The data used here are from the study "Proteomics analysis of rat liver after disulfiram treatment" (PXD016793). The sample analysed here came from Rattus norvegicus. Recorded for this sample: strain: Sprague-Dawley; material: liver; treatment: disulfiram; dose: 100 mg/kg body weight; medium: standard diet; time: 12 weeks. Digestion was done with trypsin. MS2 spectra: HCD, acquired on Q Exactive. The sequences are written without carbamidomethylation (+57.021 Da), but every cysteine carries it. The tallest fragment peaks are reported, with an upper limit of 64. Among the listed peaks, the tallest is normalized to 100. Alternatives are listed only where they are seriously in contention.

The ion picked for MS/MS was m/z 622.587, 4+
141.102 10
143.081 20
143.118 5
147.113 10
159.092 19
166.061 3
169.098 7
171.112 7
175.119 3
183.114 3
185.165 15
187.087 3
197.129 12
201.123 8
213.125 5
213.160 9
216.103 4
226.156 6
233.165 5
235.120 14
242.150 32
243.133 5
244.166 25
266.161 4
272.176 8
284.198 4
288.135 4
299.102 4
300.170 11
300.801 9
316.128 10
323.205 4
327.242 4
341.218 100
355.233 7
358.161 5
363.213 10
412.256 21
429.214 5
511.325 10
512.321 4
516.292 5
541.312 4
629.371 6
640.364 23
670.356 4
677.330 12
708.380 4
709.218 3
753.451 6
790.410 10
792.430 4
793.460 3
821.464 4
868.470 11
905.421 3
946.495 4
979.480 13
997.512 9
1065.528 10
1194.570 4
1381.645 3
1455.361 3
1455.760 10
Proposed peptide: AAVLWEPHKPFTIEDIEVAPPK
Confidence: secure, 99%
Elemental formula: C118H179N27O32
Explained intensity: 75%
Bonds covered: 16 of 21
Observed mass: 2486.319 Da
Residues whose order the peaks leave open: P7-H8, P10-I13
Ion assignments: 141.102 = AP-CO internal; 143.081 = b2; 147.113 = y1; 159.092 = imm W; 169.098 = AP internal; 171.112 = y3(2+); 185.165 = VL-CO internal; 213.160 = VL internal; 226.156 = y2-H2O; 235.120 = PH internal; 242.150 = b3; 243.133 = IE internal; 244.166 = y2; 266.161 = HK internal; 272.176 = LW-CO internal; 284.198 = AVL internal; 288.135 = WE-CO internal; 300.170 = LW internal; 316.128 = WE internal; 323.205 = y3-H2O; 327.242 = a4; 341.218 = y3; 355.233 = b4; 358.161 = IED internal; 363.213 = PHK internal; 412.256 = y4; 429.214 = LWE internal; 511.325 = y5; 541.312 = b5; 640.364 = y6; 670.356 = b6; 708.380 = PHKPFT internal; 753.451 = y7; 792.430 = y14(2+); 868.470 = y8; 997.512 = y9; 1455.760 = y13